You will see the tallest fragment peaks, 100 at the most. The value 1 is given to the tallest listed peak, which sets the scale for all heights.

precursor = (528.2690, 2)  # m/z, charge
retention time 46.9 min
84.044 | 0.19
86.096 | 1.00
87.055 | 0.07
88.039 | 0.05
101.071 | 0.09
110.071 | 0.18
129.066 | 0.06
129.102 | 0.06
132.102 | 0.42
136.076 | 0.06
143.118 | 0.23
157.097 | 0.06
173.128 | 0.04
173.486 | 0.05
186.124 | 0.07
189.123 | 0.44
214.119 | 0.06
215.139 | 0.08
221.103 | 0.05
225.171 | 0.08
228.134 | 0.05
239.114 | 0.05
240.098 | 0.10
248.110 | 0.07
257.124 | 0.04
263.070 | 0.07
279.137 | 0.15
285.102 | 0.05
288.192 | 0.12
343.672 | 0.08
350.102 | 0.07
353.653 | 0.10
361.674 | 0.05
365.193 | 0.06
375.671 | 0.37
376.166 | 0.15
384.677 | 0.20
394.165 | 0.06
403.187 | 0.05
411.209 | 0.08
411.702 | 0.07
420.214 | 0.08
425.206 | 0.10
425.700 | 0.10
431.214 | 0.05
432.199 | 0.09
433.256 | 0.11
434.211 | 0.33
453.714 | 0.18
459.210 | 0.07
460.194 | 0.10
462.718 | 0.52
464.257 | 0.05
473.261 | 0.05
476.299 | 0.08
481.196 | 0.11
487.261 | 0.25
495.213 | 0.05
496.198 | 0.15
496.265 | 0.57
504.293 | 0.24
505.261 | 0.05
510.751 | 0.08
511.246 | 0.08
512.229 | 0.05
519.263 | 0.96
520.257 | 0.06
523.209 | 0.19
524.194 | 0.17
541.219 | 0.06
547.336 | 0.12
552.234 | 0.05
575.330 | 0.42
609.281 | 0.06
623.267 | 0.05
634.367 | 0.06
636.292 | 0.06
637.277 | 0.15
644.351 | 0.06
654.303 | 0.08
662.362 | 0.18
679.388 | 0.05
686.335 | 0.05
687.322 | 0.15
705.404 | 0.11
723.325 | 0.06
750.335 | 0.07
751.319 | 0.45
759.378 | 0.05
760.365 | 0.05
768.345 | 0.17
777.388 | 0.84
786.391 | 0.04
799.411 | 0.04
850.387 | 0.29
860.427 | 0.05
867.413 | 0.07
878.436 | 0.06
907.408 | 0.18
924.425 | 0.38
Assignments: y1 +L = 132.102; y2 +G = 189.123; y3 +V = 288.192; y7 = 799.411; b2 +QQ = 257.124; b4 +M[+15.9949]H = 541.219; b5 +L = 654.303; b6 +N = 768.345; b6^2 = 384.677; b7 +V = 867.413; b7^2 = 434.211; b8^2 +G = 462.718; b2-H2O = 239.114; b2-NH3 = 240.098; b4-H2O = 523.209; b4-NH3 = 524.194; b5-H2O = 636.292; b5-NH3 = 637.277; b6-H2O = 750.335; b6-NH3 = 751.319; b6-H2O^2 = 375.671; b7-NH3 = 850.387; b7-H2O^2 = 425.206; b7-NH3^2 = 425.700; b8-NH3 = 907.408; b8-H2O^2 = 453.714; a1 = 101.071; a3 = 376.166; parent-H2O^2 = 519.263; internal-VG-CO = 129.102; internal-VG = 157.097; internal-NV-CO = 186.124; internal-NV = 214.119; internal-LN = 228.134; internal-M[+15.9949]H = 285.102; internal-HLN = 365.193; internal-M[+15.9949]HLN = 512.229; immonium Q-NH3 = 84.044; immonium L/I = 86.096; immonium N = 87.055; immonium H = 110.071
Assignment: QQM[+15.9949]HLNVGL (near certain, 99%)
Modified residues: oxidation on M3 | Monoisotopic mass: 1054.5230 Da | Protein match: Cytoplasmic dynein 1 heavy chain 1 (DYNC1H1, Q14204) | Residues: 3197-3205 | Organism: Homo sapiens | Precursor neutral mass: 1054.523 Da | Order not fixed by the main ion series: M3-H4
Further peaks fit a co-eluting peptide: RLYAASDM[+15.9949]L (2+), giving y2 = 279.137; y3 = 394.165; b3 = 433.256; y4 = 481.196; b4 = 504.293; y5 = 552.234; b5 = 575.330; y6 = 623.267; b6 = 662.362; b7 = 777.388; b8 = 924.425

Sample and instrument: Organism of origin: Homo sapiens. Sample conditions: run type: fraction series; strain: SK-N-MC expressing HLA-A*02:01; material: cells; health: Ewing sarcoma; treatment: interferon gamma; dose: 100 IU/mL; time: 24 h; extract: HLA class I peptides (bb7.2 immunoprecipitation); fraction: 1. Peptides analyzed as is, no protease digest. Which instrument and fragmentation? Orbitrap Fusion and HCD.